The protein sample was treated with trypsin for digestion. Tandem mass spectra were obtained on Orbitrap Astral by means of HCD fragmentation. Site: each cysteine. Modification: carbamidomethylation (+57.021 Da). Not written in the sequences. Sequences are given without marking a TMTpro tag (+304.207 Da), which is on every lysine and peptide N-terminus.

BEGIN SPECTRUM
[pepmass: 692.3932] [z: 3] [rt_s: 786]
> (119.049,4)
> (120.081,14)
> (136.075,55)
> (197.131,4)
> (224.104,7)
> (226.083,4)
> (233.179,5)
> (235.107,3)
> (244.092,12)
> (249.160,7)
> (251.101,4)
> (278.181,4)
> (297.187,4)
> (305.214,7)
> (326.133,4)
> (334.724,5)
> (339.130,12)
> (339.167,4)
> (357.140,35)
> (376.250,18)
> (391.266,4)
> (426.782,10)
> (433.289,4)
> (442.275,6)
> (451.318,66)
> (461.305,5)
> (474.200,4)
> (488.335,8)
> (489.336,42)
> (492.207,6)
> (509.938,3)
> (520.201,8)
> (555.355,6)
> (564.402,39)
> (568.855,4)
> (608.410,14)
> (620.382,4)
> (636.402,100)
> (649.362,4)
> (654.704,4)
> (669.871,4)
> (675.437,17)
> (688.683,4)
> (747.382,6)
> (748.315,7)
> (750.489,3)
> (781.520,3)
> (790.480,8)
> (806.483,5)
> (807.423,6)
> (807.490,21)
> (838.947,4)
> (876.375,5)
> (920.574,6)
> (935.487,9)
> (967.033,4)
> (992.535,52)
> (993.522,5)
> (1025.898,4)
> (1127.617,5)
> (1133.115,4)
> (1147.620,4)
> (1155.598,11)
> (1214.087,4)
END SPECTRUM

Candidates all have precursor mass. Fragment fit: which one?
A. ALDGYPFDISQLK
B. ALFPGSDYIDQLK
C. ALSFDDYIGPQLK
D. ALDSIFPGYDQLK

Answer: B

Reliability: 99%
Interpreted peaks:
y1	451.32
y2	564.40
y4	807.49
y5	920.57
b1	376.25
b2	489.34
b3	636.40
b5	790.48
b7	992.54
b8	1155.60
y3-NH3	675.44
a3	608.41
internal DQ	244.09
internal PGSD	357.14
internal PGSDY	520.20
immonium F	120.08
immonium Y	136.08
whole tag	305.21